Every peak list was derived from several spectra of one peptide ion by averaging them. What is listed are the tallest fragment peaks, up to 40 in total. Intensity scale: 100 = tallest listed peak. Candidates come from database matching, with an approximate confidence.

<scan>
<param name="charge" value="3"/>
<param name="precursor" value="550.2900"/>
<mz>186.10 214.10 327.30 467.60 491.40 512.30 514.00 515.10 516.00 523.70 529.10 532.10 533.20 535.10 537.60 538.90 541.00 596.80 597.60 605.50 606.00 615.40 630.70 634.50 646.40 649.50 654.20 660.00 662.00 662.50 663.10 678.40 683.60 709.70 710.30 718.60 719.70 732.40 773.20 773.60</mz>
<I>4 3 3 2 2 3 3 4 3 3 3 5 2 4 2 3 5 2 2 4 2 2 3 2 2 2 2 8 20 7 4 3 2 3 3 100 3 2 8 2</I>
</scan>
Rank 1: NVLLQFLENHEHR
Estimated confidence: 90%
Modified residues: none
Monoisotopic mass: 1647.8481 Da
Cleavages seen: 2 of 12
Protein match: GRIP and coiled-coil domain-containing protein C365.11 (SPBC365.11, Q9Y7X7)
Order not fixed by the main ion series: N1-V2, L4-R13
Labelled peaks: {"662.00": "y10++", "718.60": "y11++ +L", "214.10": "b2 +NV", "327.30": "b3 +L", "660.00": "b11-H2O++", "186.10": "a2"}

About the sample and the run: The sample was sourced from Schizosaccharomyces pombe. For these spectra the fragmentation method was CID. Fragment m/z values are accurate only to about 0.5.